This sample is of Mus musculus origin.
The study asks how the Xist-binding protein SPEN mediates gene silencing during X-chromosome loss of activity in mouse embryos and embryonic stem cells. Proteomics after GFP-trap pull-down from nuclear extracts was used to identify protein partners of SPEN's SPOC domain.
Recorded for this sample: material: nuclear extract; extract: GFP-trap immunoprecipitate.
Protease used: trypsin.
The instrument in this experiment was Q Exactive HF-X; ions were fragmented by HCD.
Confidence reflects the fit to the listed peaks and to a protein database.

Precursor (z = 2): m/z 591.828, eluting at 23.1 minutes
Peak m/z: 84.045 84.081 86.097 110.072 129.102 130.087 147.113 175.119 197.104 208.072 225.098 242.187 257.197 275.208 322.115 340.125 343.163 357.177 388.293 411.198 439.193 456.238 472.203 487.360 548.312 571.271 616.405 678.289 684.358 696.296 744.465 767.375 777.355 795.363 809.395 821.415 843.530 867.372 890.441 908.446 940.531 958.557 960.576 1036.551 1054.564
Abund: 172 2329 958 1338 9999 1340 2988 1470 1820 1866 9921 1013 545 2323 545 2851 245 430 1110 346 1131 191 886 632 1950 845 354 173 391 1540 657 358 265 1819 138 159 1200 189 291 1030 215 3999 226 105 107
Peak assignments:
129.102	y1-H2O+
225.098	b2+
958.557	y8+
147.113	y1+
340.125	b3+
84.081	K-NH3 immonium
275.208	y2+
548.312	y9++
197.104	a2+
795.363	b7+
696.296	b6+
130.087	y1-NH3+
110.072	H immonium
843.530	y7+
439.193	b4+
388.293	y3+
908.446	b8+
242.187	internal LK
86.097	L/I immonium
472.203	internal DVQE
744.465	y6+
487.360	y4+
322.115	b3-H2O+
257.197	y2-H2O+
357.177	internal VQE
616.405	y5+
411.198	a4+
890.441	b8-H2O+
777.355	b7-H2O+
343.163	internal DVQ
678.289	b6-H2O+
84.045	E-H2O immonium
1036.551	b9+
First choice: SHDVQEVLKK [confident, 99%]
Modified residues: none
Molecular formula: C51H87N15O17
Calculated monoisotopic mass: 1181.6404 Da
Backbone bonds with an ion: 9 of 9
Observed mass: 1181.641 Da